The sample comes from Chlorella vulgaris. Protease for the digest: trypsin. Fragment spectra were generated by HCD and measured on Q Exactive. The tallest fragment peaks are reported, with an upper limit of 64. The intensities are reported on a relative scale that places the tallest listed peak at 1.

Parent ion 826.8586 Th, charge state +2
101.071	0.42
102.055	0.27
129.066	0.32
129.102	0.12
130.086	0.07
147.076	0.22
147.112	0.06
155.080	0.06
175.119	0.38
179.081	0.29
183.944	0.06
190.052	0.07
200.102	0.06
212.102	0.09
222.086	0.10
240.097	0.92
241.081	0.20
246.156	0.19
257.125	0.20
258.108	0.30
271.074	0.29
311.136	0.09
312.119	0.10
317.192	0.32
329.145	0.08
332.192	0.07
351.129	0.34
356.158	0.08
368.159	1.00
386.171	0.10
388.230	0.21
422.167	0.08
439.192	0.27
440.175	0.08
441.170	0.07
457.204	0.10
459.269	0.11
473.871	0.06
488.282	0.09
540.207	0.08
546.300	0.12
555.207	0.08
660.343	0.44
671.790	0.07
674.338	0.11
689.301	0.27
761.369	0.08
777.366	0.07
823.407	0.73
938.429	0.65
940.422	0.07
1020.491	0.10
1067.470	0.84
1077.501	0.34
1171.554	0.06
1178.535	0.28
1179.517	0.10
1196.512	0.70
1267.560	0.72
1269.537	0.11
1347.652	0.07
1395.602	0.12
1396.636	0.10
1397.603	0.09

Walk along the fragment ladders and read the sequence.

The neutral mass of the precursor (m/z 826.8586, 2+) is 1651.703 Da.

y series, read from the C-terminus, starting from water plus a proton (19.018):
y1 175.119: +156.101 = R
y2 246.156: +71.037 = A
y3 317.192: +71.036 = A
y4 388.230: +71.038 = A
y5 459.269: +71.039 = A
y6 546.300: +87.031 = S
y7 660.343: +114.043 = N
y8 823.407: +163.064 = Y
y9 938.429: +115.022 = D
y10 1067.470: +129.041 = E
y11 1196.512: +129.042 = E
y12 1267.560: +71.048 = A
y13 1395.602: +128.042 = Q
Spacing between the final y ion and MH+: 257.11 = a gap that fits A + W, or E + Q (order open)

b ladder, read from the N-terminal end, beginning with a proton (1.007):
b2 258.108: +257.101 = a gap that fits A + W, or C(+57.02) + P, or E + Q (order open)
b3 386.171: +128.063 = Q
b4 457.204: +71.033 = A

Result: <gap 257.101>QAEEDYNSAAAAR, incomplete where a mass is shown.

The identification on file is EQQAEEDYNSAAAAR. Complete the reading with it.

257.101: EQ, 257.101 by calculation
Whole peptide: calculated 1651.707 Da, measured 1651.703.

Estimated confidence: high, 99%
Fragment ions:
368.159 b3-H2O
240.097 b2-H2O
1067.470 y10
823.407 y8
1267.560 y12
1196.512 y11
938.429 y9
660.343 y7
101.071 Q immonium
175.119 y1
317.192 y3
258.108 b2
102.055 a1
689.301 y13-H2O++
439.192 b4-H2O
388.230 y4
257.125 int QQ
241.081 b2-NH3
246.156 y2
1395.602 y13
546.300 y6
459.269 y5
457.204 b4
386.171 b3
311.136 int QAE-H2O
440.175 b4-NH3
329.145 int QAE
200.102 int QA